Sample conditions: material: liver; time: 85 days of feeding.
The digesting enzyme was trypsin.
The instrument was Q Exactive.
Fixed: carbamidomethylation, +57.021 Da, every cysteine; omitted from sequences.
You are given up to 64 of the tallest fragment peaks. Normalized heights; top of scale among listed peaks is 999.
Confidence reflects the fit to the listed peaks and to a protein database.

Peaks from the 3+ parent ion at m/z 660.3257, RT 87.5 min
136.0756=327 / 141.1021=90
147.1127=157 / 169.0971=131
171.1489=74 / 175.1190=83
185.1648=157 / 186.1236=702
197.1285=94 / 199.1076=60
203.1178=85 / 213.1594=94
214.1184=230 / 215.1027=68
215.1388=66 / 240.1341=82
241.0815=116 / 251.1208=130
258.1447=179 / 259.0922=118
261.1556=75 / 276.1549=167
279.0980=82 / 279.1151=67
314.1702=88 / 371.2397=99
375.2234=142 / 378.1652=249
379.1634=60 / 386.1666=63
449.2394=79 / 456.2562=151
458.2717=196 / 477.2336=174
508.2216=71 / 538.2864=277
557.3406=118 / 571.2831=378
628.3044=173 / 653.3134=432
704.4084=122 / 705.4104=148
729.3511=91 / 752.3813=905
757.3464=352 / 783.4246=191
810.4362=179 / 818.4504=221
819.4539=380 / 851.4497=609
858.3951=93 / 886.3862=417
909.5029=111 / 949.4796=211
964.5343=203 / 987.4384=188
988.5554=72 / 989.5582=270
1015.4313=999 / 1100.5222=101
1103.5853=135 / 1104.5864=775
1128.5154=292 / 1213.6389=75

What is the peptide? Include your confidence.
LRGEDGEEELVVDYVEK [secure, 99%]

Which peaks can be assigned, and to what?
136.0756 = Imm-Y, 147.1127 = y1, 185.1648 = internal LV-CO, 213.1594 = internal LV, 215.1027 = internal VD, 241.0815 = internal EE-H2O, 258.1447 = y2-H2O, 259.0922 = internal EE, 276.1549 = y2, 279.0980 = internal DY, 314.1702 = internal VVD, 375.2234 = y3, 378.1652 = internal VDY, 456.2562 = b4, 477.2336 = internal VVDY, 508.2216 = b9++, 538.2864 = y4, 571.2831 = b5, 628.3044 = b6, 653.3134 = y5, 729.3511 = a7, 752.3813 = y6, 757.3464 = b7, 851.4497 = y7, 858.3951 = a8, 886.3862 = b8, 964.5343 = y8, 987.4384 = a9, 1015.4313 = b9, 1100.5222 = a10, 1128.5154 = b10

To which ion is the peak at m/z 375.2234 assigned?
At m/z 375.2234: y3, corresponding to the last 3 residues (VEK), charge 1+.

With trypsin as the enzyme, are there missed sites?
Yes, 1; the enzyme did not cut after R2.

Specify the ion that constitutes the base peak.
It is b9 at m/z 1015.4313: the first 9 residues (LRGEDGEEE), charge 1+.

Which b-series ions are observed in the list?
b4, b5, b6, b7, b8, b9 and b10.